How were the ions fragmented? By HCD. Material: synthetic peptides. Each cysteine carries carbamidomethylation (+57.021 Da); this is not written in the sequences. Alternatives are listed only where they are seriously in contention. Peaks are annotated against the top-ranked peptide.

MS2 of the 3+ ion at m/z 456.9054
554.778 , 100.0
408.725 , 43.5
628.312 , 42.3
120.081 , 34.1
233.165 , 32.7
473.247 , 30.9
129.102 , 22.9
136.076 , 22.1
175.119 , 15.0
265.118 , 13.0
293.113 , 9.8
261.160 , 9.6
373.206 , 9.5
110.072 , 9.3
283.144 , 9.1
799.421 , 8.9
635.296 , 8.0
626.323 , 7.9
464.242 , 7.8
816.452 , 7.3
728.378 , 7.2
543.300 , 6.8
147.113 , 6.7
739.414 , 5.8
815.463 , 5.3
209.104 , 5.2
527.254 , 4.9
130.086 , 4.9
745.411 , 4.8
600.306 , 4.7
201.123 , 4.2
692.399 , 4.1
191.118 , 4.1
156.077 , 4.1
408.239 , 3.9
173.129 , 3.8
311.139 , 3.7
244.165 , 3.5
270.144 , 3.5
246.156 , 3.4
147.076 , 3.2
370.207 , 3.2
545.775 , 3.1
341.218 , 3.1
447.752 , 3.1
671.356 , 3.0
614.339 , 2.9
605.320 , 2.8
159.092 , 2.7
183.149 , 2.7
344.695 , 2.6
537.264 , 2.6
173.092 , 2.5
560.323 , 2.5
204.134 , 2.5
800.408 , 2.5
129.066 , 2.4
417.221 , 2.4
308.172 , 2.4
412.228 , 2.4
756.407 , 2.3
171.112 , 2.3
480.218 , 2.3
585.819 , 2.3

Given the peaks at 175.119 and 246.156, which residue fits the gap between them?
Peak-to-peak difference 71.037; matches alanine (A), residue mass 71.037.

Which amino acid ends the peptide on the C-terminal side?
Arginine (R)

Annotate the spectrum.
* 175.12 = y1
* 246.16 = y2
* 560.32 = y5
* 344.70 = y7(2+)
* 745.41 = y8
* 373.21 = y8(2+)
* 408.73 = y9(2+)
* 473.25 = y10(2+)
* 554.78 = y11(2+)
* 628.31 = y12(2+)
* 261.16 = b2
* 543.30 = y5-NH3
* 614.34 = y6-NH3
* 671.36 = y7-NH3
* 728.38 = y8-NH3
* 799.42 = y9-NH3
* 464.24 = y10-H2O(2+)
* 545.78 = y11-H2O(2+)
* 233.17 = a2
* 129.07 = AG internal
* 265.12 = YE-CO internal
* 283.14 = FY-CO internal
* 293.11 = YE internal
* 311.14 = FY internal
* 120.08 = Imm-F
* 136.08 = Imm-Y

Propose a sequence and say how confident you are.
IFYEAGGAGTRAR (confidence 0.99)

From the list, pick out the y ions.
y1, y2, y5, y7, y8, y9, y10, y11 and y12.